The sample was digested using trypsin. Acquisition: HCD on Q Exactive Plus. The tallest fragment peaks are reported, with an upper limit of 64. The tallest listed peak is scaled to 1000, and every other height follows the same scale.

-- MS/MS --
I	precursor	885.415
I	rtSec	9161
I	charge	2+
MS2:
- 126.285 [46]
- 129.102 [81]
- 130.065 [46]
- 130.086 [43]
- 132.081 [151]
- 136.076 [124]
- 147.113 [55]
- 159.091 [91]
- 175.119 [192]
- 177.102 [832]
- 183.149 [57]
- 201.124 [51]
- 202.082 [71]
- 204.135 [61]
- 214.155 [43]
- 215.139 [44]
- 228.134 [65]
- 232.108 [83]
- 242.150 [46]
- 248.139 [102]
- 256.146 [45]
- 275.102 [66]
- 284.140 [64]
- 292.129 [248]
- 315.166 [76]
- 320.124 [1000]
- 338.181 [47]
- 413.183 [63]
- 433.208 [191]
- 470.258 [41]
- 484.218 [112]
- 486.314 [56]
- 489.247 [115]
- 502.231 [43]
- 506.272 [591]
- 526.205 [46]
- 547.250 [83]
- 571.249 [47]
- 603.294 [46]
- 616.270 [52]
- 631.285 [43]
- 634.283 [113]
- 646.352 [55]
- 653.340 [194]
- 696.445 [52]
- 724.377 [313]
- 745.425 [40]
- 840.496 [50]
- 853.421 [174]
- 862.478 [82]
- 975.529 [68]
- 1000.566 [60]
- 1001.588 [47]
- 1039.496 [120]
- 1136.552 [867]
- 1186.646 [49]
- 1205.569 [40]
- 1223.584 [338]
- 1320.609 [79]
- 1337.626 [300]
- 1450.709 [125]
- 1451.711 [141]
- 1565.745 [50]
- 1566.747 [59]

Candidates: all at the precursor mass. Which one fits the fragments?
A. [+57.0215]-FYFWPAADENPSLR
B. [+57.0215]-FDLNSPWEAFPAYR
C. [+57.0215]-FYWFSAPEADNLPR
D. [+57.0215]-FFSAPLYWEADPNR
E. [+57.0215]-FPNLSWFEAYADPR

[+57.0215]-FDLNSPWEAFPAYR, option B.

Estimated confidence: 0.85
Fragment matches: 136.076 -> immonium Y, 159.091 -> immonium W, 175.119 -> y1, 177.102 -> a1, 202.082 -> NS internal, 228.134 -> LN internal, 256.146 -> PW-CO internal, 284.140 -> PW internal, 292.129 -> a2, 315.166 -> LNS internal, 320.124 -> b2, 338.181 -> y2, 413.183 -> PWE internal, 433.208 -> b3, 484.218 -> PWEA internal, 489.247 -> y4-NH3, 506.272 -> y4, 547.250 -> b4, 603.294 -> y10-H2O++, 616.270 -> b5-H2O, 631.285 -> PWEAF internal, 634.283 -> b5, 653.340 -> y5, 724.377 -> y6, 853.421 -> y7, 1039.496 -> y8, 1136.552 -> y9, 1205.569 -> y10-H2O, 1223.584 -> y10, 1320.609 -> y11-NH3, 1337.626 -> y11, 1450.709 -> y12, 1451.711 -> y12 isotope, 1565.745 -> y13, 1566.747 -> y13 isotope